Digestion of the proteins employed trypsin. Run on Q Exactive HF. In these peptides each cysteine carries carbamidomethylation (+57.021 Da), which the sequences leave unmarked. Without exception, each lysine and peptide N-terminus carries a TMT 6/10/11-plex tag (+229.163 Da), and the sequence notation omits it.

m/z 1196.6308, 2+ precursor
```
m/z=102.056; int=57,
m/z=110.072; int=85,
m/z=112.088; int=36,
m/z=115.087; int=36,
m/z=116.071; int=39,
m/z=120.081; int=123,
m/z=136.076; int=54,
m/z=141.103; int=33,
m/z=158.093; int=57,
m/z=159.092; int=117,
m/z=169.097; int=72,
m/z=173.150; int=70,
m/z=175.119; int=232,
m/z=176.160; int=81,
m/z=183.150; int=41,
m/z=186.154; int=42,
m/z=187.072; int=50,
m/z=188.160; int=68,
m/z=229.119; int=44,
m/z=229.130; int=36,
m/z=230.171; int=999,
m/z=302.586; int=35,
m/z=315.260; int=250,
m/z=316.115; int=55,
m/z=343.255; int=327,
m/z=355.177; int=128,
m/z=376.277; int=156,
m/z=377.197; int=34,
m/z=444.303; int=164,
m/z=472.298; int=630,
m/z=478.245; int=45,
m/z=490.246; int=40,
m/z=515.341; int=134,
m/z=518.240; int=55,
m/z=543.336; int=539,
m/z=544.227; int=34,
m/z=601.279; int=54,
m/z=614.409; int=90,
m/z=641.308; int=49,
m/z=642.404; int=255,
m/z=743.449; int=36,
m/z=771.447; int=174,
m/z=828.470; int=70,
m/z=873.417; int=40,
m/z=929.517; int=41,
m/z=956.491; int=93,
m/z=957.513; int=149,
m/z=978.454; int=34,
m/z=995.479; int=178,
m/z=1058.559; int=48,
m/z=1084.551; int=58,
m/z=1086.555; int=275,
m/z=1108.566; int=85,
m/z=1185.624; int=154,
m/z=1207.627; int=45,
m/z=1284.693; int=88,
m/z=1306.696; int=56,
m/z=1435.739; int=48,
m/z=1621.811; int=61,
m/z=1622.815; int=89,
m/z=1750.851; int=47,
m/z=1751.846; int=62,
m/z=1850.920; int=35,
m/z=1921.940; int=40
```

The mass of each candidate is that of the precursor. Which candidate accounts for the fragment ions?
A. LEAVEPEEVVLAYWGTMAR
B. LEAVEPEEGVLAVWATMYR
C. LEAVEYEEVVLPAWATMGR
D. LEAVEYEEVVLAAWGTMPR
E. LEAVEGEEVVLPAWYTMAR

E. Counting the matched b and y ions gives 10 for A, 9 for B, 8 for C, 8 for D and 21 for E.

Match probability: 99%
Ion assignments: {"175.119": "y1 +R", "377.197": "y3 +MA", "478.245": "y4 +T", "641.308": "y5 +Y", "995.479": "y8 +PAW", "1108.566": "y9 +L", "1207.627": "y10 +V", "1306.696": "y11 +V", "1435.739": "y12 +E", "1621.811": "y14 +GE", "1750.851": "y15 +E", "343.255": "b1 +L", "472.298": "b2 +E", "543.336": "b3 +A", "642.404": "b4 +V", "771.447": "b5 +E", "828.470": "b6 +G", "957.513": "b7 +E", "1086.555": "b8 +E", "1185.624": "b9 +V", "1284.693": "b10 +V", "158.093": "y1-NH3", "229.130": "y2-NH3", "978.454": "y8-NH3", "315.260": "a1", "444.303": "a2", "515.341": "a3", "614.409": "a4", "743.449": "a5", "929.517": "a7", "1058.559": "a8", "141.103": "int(PA-CO)", "169.097": "int(PA)", "187.072": "int(EG)", "229.119": "int(VE)", "316.115": "int(EGE)", "355.177": "int(PAW)", "518.240": "int(PAWY)", "102.056": "imm(E)", "112.088": "imm(R-NH3)", "136.076": "imm(Y)", "159.092": "imm(W)", "230.171": "whole tag", "1622.815": "y14 13C", "1751.846": "y15 13C"}